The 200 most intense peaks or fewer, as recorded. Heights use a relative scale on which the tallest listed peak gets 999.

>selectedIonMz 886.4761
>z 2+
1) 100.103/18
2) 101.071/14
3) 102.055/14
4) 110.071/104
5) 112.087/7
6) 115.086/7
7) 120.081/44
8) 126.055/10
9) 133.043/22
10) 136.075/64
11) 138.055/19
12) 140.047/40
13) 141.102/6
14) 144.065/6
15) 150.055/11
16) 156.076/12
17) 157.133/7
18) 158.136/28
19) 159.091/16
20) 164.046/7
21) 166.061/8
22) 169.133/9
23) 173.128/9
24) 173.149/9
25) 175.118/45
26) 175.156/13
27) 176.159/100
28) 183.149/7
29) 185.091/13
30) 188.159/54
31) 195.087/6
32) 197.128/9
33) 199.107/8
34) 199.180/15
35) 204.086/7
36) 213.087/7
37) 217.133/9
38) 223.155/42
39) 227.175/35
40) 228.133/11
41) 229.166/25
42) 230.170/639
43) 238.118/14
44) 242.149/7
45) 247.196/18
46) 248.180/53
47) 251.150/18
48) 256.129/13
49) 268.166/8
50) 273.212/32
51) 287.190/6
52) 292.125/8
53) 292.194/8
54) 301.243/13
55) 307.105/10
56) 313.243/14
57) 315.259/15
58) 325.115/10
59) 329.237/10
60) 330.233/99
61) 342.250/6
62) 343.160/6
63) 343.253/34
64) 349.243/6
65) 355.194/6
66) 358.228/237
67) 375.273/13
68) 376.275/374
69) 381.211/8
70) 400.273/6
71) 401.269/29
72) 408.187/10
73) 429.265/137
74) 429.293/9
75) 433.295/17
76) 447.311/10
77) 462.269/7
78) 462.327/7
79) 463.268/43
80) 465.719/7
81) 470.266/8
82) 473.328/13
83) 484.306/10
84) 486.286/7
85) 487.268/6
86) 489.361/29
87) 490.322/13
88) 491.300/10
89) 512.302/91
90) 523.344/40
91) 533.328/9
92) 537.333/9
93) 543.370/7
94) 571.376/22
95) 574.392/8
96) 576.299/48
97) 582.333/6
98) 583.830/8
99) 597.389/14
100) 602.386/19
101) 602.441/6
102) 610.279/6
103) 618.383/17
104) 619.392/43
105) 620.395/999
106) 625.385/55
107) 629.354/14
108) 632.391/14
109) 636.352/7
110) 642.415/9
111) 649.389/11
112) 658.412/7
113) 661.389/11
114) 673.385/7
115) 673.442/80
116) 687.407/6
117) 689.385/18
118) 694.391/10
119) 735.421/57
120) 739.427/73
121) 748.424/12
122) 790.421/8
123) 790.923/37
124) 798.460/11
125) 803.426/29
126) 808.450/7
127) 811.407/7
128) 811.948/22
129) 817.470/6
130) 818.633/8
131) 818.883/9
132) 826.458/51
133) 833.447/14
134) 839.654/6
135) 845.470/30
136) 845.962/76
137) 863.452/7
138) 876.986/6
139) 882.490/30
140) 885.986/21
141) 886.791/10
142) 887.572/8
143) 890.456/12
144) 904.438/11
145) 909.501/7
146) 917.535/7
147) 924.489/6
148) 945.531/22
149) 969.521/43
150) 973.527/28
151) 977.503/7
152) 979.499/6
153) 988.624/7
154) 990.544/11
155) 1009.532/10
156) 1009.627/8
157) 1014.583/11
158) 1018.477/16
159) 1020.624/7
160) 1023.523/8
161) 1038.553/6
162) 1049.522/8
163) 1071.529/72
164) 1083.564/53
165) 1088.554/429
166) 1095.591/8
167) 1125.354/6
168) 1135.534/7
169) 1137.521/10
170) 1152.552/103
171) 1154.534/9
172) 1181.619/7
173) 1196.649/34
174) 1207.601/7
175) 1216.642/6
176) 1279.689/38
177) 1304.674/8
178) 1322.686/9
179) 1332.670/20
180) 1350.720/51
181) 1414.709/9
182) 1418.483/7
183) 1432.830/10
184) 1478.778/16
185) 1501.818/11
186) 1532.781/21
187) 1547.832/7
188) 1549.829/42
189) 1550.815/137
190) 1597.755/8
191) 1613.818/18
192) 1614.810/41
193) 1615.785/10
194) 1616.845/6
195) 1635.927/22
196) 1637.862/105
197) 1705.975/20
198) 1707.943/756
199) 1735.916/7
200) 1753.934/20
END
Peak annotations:
y1	376.275
y2	523.344
y3	620.395
y4	735.421
y5	882.490
y6	969.521
y7	1083.564
y8	1196.649
y10	1414.709
b1	358.228
b2	429.265
b3	576.299
b4	689.385
b5	803.426
b6	890.456
b8	1152.552
y3-H2O	602.386
y9-CH4SO	1279.689
y10-CH4SO	1350.720
b3-CH4SO	512.302
b4-CH4SO	625.385
b5-CH4SO	739.427
b6-CH4SO	826.458
b7-CH4SO	973.527
b8-CH4SO	1088.554
b8-NH3	1135.534
b10-CH4SO	1332.670
a1	330.233
a2	401.269
a4	661.389
imm Q	101.071
imm F	120.081
whole tag	230.170
Call: (tmt)-QAM(ox)LNSFDPFK(tmt) 99%
Modified residues: a TMT 6/10/11-plex tag on the N-terminus, oxidation on M3 and a TMT 6/10/11-plex tag on K11 | Chemical formula: C75[13C]8H128N16[15N]2O22S | Matched intensity: 52% | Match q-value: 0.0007 | Protein: GP-PDE domain-containing protein (NEMVEDRAFT_v1g239570, A7RNE3) | Residues: 190-200 | Protein's organism: Nematostella vectensis | Measured neutral mass: 1770.938 Da | Residues whose order the peaks leave open: none

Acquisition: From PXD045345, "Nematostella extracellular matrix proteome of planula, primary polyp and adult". The sample material stems from Nematostella vectensis. Conditions of this sample: material: decellularized mesoglea (extracellular matrix). Digestion was done with trypsin. Instrument = Q Exactive.